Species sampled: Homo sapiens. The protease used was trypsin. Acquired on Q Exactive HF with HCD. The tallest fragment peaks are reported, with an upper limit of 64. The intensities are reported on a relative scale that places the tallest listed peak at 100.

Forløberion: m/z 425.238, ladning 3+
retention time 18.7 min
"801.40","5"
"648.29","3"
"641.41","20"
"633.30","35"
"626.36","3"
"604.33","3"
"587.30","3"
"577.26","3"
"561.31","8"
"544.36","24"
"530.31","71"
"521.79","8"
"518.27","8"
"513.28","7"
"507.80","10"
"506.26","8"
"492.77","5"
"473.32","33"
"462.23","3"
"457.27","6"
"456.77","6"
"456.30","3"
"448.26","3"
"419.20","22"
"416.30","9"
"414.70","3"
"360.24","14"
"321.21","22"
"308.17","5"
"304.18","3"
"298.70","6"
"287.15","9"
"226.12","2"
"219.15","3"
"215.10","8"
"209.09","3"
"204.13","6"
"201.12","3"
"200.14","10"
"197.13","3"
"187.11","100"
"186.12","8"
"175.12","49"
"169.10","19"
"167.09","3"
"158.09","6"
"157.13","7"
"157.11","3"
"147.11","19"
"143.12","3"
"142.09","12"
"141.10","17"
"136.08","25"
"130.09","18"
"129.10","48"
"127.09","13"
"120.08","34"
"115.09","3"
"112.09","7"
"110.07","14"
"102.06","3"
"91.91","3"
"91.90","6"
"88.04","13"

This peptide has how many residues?
Its length is 10 residues.

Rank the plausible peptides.
* DVFRDPALK(cam)R - good

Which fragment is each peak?
187.11 (a2), 530.31 (y8++), 175.12 (y1), 633.30 (b5), 120.08 (immonium F), 473.32 (y3), 544.36 (y4), 419.20 (int FRD), 321.21 (y5++), 641.41 (y5), 169.10 (int PA), 141.10 (int PA-CO), 360.24 (y2), 88.04 (a1), 521.79 (y8-NH3++), 215.10 (b2), 518.27 (b4), 112.09 (immonium R-NH3), 457.27 (y7++ iso1), 456.77 (y7++), 158.09 (y1-NH3), 801.40 (b7), 157.11 (y1-H2O), 448.26 (y7-NH3++), 304.18 (int FR), 456.30 (y3-NH3)

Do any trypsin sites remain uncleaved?
1, on the C-terminal side of R4.